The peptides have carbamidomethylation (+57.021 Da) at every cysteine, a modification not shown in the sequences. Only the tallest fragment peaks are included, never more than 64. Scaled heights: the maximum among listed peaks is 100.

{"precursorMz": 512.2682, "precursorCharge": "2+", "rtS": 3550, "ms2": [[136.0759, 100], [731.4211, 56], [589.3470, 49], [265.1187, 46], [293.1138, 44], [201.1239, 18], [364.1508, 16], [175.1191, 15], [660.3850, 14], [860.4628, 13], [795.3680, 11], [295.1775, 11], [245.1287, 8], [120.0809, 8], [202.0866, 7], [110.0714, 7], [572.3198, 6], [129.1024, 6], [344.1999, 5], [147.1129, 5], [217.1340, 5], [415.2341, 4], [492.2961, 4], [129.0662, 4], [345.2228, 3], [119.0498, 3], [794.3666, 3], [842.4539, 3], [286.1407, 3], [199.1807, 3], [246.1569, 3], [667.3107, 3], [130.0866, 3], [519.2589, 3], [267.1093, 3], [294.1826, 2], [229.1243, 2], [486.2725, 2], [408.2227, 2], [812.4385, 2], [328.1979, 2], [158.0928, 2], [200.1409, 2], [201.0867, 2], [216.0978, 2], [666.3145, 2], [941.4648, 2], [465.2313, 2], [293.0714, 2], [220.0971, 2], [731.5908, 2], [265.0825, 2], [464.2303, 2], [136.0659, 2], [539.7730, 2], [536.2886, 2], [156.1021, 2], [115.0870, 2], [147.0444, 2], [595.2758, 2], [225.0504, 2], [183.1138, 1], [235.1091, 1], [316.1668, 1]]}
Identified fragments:
  175.1191 y1
  246.1569 y2
  345.2228 y3
  492.2961 y4
  589.3470 y5
  295.1775 y5^2
  660.3850 y6
  731.4211 y7
  860.4628 y8
  293.1138 b2
  364.1508 b3
  158.0928 y1-NH3
  328.1979 y3-NH3
  572.3198 y5-NH3
  842.4539 y8-H2O
  265.1187 a2
  201.0867 int(EA)
  217.1340 int(PF-CO)
  245.1287 int(PF)
  316.1668 int(APF)
  344.1999 int(PFV)
  415.2341 int(APFV)
  120.0809 imm. F
  136.0759 imm. Y
Candidates, best first:
- YEAAPFVAR, firm
Formula: C48H70N12O13
Precursor mass error: +3.2 ppm
Matched intensity: 77%
Species: Bombyx mori
Measured neutral mass: 1022.522 Da

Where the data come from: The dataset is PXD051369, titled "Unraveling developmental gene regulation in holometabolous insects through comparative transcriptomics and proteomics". The origin of the sample is Bombyx mori. Recorded for this sample: material: whole animal; time: pupa, day 3 post-pupation; stage: pupa. The proteins were cleaved with trypsin. Which instrument and fragmentation? Orbitrap Exploris 480 and HCD.